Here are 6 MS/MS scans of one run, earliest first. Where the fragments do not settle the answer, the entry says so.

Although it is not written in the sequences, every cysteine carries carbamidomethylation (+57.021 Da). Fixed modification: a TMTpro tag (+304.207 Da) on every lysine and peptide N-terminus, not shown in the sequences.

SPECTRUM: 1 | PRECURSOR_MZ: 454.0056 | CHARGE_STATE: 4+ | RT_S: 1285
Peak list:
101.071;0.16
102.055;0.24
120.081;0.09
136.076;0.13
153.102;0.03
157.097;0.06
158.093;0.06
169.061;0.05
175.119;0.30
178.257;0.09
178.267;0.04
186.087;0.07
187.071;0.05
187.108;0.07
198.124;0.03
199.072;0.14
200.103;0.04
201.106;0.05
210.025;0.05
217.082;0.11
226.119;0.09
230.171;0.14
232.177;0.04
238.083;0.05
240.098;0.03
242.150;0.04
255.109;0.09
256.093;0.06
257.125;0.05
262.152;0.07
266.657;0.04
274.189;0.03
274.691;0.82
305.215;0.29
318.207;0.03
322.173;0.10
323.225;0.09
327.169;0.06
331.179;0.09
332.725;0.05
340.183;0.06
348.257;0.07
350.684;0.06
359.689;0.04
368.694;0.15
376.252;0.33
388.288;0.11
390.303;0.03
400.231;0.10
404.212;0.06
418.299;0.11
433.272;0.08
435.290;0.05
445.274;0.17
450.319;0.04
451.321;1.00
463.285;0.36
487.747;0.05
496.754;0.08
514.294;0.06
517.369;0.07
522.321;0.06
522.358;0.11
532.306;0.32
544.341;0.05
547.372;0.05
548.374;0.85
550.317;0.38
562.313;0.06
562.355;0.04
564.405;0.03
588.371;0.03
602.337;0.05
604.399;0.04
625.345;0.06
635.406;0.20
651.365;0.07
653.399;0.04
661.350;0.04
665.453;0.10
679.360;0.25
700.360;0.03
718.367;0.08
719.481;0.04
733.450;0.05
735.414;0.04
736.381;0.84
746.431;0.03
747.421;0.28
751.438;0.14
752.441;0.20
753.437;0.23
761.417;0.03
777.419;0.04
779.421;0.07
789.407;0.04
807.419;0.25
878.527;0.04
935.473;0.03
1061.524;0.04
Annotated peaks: [(451.321, "y1 +K"), (548.374, "y2 +P"), (274.691, "y2²⁺"), (635.406, "y3 +S"), (318.207, "y3²⁺"), (878.527, "y6 +GSV"), (376.252, "b1 +A"), (463.285, "b2 +S"), (550.317, "b3 +S"), (679.360, "b4 +E"), (736.381, "b5 +G"), (807.419, "b6 +A"), (935.473, "b7 +Q"), (445.274, "b2-H2O"), (532.306, "b3-H2O"), (661.350, "b4-H2O"), (718.367, "b5-H2O"), (789.407, "b6-H2O"), (1061.524, "b9-H2O"), (348.257, "a1"), (435.290, "a2"), (522.321, "a3"), (651.365, "a4"), (779.421, "a6"), (158.093, "int(QG-CO)"), (169.061, "int(EG-H2O)"), (186.087, "int(QG)"), (187.071, "int(EG)"), (187.108, "int(SV)"), (199.072, "int(SE-H2O)"), (200.103, "int(AQ)"), (217.082, "int(SE)"), (257.125, "int(GAQ)"), (101.071, "Imm-Q"), (102.055, "Imm-E"), (305.215, "intact tag")]
Best hit: ASSEGAQGSVSPK, secure, 99%
Backbone bonds with an ion: 10 of 12
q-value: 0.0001
Observed mass: 1811.993 Da

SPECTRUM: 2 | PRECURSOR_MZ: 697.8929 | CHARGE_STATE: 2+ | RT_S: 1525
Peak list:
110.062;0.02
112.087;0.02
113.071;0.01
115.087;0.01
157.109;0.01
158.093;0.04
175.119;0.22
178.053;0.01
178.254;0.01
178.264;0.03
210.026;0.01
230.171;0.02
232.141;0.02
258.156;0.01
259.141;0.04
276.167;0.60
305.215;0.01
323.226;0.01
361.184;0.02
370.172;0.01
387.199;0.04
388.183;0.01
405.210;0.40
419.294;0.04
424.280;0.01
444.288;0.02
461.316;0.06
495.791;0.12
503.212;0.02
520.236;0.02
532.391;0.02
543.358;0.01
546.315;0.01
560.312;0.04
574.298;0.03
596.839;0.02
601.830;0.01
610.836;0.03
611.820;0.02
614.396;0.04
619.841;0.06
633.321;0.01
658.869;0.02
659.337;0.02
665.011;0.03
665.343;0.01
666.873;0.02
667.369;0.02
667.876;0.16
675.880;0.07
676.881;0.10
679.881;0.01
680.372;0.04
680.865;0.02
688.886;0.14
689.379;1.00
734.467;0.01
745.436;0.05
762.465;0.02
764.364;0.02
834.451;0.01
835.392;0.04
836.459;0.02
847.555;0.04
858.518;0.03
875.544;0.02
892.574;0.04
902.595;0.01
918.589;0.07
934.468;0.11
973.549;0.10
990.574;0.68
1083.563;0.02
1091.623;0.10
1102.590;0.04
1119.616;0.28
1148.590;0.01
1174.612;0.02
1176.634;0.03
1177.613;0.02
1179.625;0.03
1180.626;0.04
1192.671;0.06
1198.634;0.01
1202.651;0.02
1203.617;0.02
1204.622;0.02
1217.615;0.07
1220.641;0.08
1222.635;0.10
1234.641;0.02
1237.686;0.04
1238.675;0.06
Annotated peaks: [(175.119, "y1 +R"), (276.167, "y2 +T"), (405.210, "y3 +E"), (520.236, "y4 +D"), (633.321, "y5 +I"), (764.364, "y6 +M"), (835.392, "y7 +A"), (934.468, "y8 +V"), (461.316, "b1 +R"), (762.465, "b4 +VAM"), (875.544, "b5 +I"), (990.574, "b6 +D"), (495.791, "b6²⁺"), (1119.616, "b7 +E"), (560.312, "b7²⁺"), (610.836, "b8²⁺ +T"), (157.109, "y1-H2O"), (158.093, "y1-NH3"), (258.156, "y2-H2O"), (259.141, "y2-NH3"), (387.199, "y3-H2O"), (388.183, "y3-NH3"), (503.212, "y4-NH3"), (543.358, "b2-NH3"), (614.396, "b3-NH3"), (745.436, "b4-NH3"), (858.518, "b5-NH3"), (973.549, "b6-NH3"), (1102.590, "b7-NH3"), (1202.651, "b8-H2O"), (601.830, "b8-H2O²⁺"), (532.391, "a2"), (734.467, "a4"), (847.555, "a5"), (1091.623, "a7"), (688.886, "prec-H2O²⁺"), (689.379, "prec-NH3²⁺"), (112.087, "Imm-R-NH3"), (305.215, "intact tag")]
Best hit: RVAMIDETR, secure, 99%
Backbone bonds with an ion: 8 of 8
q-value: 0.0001
Observed mass: 1393.771 Da

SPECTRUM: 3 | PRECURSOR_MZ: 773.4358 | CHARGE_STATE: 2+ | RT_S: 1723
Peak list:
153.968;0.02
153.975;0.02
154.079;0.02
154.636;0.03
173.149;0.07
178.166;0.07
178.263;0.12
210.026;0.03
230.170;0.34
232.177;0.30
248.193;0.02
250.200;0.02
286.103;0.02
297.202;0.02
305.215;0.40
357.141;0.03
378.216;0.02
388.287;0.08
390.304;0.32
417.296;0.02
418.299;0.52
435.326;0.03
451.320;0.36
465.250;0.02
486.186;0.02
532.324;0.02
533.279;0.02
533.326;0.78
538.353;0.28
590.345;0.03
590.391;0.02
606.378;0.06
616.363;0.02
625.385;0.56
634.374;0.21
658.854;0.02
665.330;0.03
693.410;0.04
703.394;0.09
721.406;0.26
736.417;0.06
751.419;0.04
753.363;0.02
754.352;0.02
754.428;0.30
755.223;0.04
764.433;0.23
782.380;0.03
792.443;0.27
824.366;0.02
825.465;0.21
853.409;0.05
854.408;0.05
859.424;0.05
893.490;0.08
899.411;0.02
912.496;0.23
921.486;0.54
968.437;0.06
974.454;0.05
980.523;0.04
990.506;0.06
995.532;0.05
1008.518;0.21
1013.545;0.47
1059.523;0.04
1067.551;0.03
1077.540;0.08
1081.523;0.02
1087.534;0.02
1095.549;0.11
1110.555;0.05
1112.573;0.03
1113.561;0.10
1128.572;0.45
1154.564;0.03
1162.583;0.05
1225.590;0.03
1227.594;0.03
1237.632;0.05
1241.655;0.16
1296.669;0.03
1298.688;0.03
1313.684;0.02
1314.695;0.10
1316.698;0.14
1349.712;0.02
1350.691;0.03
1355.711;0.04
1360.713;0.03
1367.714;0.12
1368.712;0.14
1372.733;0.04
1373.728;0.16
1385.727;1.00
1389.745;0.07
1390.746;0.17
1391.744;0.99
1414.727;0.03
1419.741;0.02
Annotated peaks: [(451.320, "y1 +K"), (538.353, "y2 +S"), (625.385, "y3 +S"), (754.428, "y4 +E"), (825.465, "y5 +A"), (912.496, "y6 +S"), (1013.545, "y7 +T"), (1128.572, "y8 +D"), (418.299, "b1 +I"), (533.326, "b2 +D"), (634.374, "b3 +T"), (721.406, "b4 +S"), (792.443, "b5 +A"), (921.486, "b6 +E"), (1008.518, "b7 +S"), (1095.549, "b8 +S"), (736.417, "y4-H2O"), (995.532, "y7-H2O"), (1110.555, "y8-H2O"), (616.363, "b3-H2O"), (703.394, "b4-H2O"), (990.506, "b7-H2O"), (1077.540, "b8-H2O"), (390.304, "a1"), (606.378, "a3"), (693.410, "a4"), (893.490, "a6"), (980.523, "a7"), (1067.551, "a8"), (764.433, "prec-H2O²⁺"), (305.215, "intact tag")]
Best hit: IDTSAESSK, secure, 99%
Backbone bonds with an ion: 8 of 8
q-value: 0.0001
Observed mass: 1544.857 Da

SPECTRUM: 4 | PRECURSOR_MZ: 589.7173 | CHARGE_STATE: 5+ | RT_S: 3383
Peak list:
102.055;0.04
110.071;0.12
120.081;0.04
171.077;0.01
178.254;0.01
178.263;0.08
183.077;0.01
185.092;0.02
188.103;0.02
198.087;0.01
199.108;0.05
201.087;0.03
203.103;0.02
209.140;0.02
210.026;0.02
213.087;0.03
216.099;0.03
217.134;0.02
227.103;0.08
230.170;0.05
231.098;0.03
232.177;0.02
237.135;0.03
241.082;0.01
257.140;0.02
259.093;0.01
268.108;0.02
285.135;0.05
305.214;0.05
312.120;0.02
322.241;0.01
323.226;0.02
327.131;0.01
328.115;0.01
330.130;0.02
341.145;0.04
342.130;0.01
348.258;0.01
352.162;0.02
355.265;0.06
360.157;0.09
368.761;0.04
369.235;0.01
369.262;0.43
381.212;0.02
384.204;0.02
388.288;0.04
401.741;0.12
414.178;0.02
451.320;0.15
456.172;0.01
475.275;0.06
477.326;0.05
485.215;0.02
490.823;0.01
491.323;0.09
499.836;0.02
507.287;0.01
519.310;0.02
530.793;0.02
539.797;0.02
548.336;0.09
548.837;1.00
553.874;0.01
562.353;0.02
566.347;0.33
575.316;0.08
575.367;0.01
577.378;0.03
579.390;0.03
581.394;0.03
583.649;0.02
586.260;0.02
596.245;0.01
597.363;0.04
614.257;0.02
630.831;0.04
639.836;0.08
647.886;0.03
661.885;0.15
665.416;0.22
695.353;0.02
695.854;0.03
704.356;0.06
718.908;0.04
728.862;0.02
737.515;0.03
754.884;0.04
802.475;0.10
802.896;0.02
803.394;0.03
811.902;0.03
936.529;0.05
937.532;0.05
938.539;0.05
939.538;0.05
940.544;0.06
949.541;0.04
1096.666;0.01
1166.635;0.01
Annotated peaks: [(451.320, "y1 +K"), (566.347, "y2 +D"), (665.416, "y3 +V"), (802.475, "y4 +H"), (401.741, "y4²⁺"), (949.541, "y5 +F"), (475.275, "y5²⁺"), (539.797, "y6²⁺ +E"), (575.316, "y7²⁺ +A"), (639.836, "y8²⁺ +E"), (704.356, "y9²⁺ +E"), (754.884, "y10²⁺ +T"), (811.902, "y11²⁺ +N"), (737.515, "b1 +K"), (369.262, "b1²⁺"), (491.323, "b3²⁺ +PF"), (1096.666, "b4 +D"), (548.837, "b4²⁺"), (597.363, "b5²⁺ +P"), (661.885, "b6²⁺ +E"), (718.908, "b7²⁺ +N"), (548.336, "y2-H2O"), (530.793, "y6-H2O²⁺"), (630.831, "y8-H2O²⁺"), (695.353, "y9-H2O²⁺"), (802.896, "y11-H2O²⁺"), (803.394, "y11-NH3²⁺"), (183.077, "int(EA-H2O)"), (185.092, "int(DP-CO)"), (188.103, "int(NT-CO)"), (198.087, "int(NT-H2O)"), (199.108, "int(PE-CO)"), (201.087, "int(EA)"), (203.103, "int(TE-CO)"), (209.140, "int(HV-CO)"), (213.087, "int(DP)"), (216.099, "int(NT)"), (227.103, "int(PE)"), (231.098, "int(TE)"), (237.135, "int(HV)"), (241.082, "int(EE-H2O)"), (257.140, "int(FH-CO)"), (259.093, "int(EE)"), (285.135, "int(FH)"), (312.120, "int(EEA-H2O)"), (330.130, "int(EEA)"), (341.145, "int(PEN)"), (342.130, "int(DPE)"), (352.162, "int(HVD)"), (360.157, "int(PFD)"), (384.204, "int(FHV)"), (414.178, "int(EFH)"), (456.172, "int(DPEN)"), (485.215, "int(AEFH)"), (102.055, "Imm-E"), (110.071, "Imm-H"), (120.081, "Imm-F"), (305.214, "intact tag"), (695.854, "y9-H2O²⁺+i")]
Best hit: KPFDPENTEEAEFHVDK, secure, 99%
Backbone bonds with an ion: 15 of 16
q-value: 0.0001
Observed mass: 2943.550 Da

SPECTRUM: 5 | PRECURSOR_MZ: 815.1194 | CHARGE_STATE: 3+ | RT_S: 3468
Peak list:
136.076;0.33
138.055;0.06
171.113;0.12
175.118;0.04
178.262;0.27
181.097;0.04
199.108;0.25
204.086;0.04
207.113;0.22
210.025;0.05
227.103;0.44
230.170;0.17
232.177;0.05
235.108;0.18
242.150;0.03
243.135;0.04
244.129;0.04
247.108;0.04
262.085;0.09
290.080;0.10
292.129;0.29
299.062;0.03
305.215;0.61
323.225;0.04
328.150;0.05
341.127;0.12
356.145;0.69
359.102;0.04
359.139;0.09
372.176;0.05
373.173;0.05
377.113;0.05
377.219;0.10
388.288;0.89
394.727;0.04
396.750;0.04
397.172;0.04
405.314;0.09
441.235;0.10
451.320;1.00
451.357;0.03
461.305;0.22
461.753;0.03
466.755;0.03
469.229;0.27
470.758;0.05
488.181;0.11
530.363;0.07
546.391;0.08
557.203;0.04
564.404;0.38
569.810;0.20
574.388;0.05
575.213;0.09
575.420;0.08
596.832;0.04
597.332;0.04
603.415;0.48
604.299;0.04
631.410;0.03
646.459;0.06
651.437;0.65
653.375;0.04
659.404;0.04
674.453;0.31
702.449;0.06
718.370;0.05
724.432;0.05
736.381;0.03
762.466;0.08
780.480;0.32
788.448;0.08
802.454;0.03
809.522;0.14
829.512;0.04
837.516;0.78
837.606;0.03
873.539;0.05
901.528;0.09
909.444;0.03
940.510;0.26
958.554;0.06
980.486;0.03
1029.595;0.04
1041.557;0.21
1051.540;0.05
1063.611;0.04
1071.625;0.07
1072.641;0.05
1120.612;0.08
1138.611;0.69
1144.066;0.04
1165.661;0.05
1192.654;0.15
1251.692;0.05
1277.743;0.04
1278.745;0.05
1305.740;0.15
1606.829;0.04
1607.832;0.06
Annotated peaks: [(451.320, "y1 +K"), (653.375, "y3 +DS"), (837.516, "y5 +LA"), (1192.654, "y9"), (596.832, "y9²⁺"), (1305.740, "y10 +I"), (1138.611, "b7"), (1251.692, "b8 +I"), (1606.829, "b12"), (1120.612, "b7-H2O"), (136.076, "Imm-Y"), (305.215, "intact tag"), (597.332, "y9²⁺+i"), (1607.832, "b12+i")]
Best hit: EQVYNISINGSPLADSK, favoured, 80%
Observed mass: 2442.336 Da

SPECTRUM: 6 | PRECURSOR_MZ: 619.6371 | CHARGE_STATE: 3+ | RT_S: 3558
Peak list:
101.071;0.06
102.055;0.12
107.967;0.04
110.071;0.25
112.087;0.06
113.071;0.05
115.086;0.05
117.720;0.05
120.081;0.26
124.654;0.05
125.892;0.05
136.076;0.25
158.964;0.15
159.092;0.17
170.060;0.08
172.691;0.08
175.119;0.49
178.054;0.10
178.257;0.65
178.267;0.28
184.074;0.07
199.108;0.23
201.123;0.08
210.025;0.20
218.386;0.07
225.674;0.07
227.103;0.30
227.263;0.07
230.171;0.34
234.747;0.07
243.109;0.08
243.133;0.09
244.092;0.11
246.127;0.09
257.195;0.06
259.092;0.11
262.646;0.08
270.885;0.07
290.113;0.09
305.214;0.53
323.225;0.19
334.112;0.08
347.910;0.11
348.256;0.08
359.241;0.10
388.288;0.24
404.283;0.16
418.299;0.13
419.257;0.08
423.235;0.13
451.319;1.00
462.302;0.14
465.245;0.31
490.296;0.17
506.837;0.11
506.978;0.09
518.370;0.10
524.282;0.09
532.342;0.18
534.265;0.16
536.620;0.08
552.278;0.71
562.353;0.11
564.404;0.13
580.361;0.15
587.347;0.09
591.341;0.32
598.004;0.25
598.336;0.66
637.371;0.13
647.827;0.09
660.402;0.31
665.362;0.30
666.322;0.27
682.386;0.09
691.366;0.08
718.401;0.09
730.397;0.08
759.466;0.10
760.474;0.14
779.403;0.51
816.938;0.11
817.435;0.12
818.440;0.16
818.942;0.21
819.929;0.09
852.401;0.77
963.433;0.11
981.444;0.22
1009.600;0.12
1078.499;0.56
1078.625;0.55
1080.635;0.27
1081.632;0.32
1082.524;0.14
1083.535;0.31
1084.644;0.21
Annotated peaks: [(175.119, "y1 +R"), (423.235, "y3 +TF"), (666.322, "y5 +NE"), (852.401, "y6 +W"), (981.444, "y7 +E"), (1078.499, "y8 +P"), (465.245, "b1 +C"), (552.278, "b2 +S"), (665.362, "b3 +L"), (779.403, "b4 +N"), (963.433, "y7-H2O"), (534.265, "b2-H2O"), (524.282, "a2"), (637.371, "a3"), (102.055, "Imm-E"), (112.087, "Imm-R-NH3"), (120.081, "Imm-F"), (159.092, "Imm-W"), (305.214, "intact tag")]
Best hit: CSLNPEWNETFR, secure, 99%
Backbone bonds with an ion: 9 of 11
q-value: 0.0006
Observed mass: 1855.889 Da

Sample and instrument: The sample was taken from Mus musculus. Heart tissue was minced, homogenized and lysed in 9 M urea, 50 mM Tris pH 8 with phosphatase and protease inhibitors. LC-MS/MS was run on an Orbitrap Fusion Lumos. Digestion protease: trypsin. Acquisition details: instrument Orbitrap Fusion Lumos, fragmentation HCD.